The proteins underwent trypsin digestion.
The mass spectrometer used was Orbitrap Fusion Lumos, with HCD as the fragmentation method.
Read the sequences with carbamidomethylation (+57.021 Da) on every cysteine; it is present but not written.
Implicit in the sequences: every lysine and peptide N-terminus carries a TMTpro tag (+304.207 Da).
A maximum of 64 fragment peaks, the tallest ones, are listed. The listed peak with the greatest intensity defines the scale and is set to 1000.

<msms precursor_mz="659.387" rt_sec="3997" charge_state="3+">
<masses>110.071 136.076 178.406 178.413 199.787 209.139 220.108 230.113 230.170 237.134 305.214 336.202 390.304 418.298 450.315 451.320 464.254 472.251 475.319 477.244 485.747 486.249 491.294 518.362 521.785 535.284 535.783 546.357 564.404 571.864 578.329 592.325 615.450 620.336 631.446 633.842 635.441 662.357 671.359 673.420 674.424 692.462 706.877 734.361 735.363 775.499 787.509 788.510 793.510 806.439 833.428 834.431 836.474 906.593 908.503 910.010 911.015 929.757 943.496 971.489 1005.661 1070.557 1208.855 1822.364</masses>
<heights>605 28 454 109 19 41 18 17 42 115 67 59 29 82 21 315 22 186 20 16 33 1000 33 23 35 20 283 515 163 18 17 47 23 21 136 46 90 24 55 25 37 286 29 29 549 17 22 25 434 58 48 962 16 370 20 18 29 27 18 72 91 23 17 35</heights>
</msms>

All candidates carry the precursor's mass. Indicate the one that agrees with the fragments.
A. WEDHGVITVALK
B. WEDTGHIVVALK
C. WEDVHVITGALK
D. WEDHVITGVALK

Chosen: C (WEDVHVITGALK). Looking at matched b and y ions, we get 8 for A, 8 for B, 19 for C and 11 for D.

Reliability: almost certain, 99%
Peak annotations: 486.249 = b_5^2+, 834.431 = b_4, 110.071 = Imm-H, 735.363 = b_3, 793.510 = y_5, 906.593 = y_6, 451.320 = y_1, 692.462 = y_4, 535.783 = b_6^2+, 564.404 = y_2, 237.134 = internal VH, 1005.661 = y_7, 635.441 = y_3, 971.489 = b_5, 305.214 = cleaved tag, 336.202 = internal VHV, 806.439 = a_4, 671.359 = b_9^2+, 592.325 = b_7^2+, 633.842 = b_8-H2O^2+, 209.139 = internal VH-CO, 491.294 = b_1, 706.877 = b_10^2+, 662.357 = b_9-H2O^2+, 1070.557 = b_6, 620.336 = b_2, 943.496 = a_5, 571.864 = y_8^2+, 230.113 = internal TGA, 775.499 = y_5-H2O, 477.244 = b_5-H2O^2+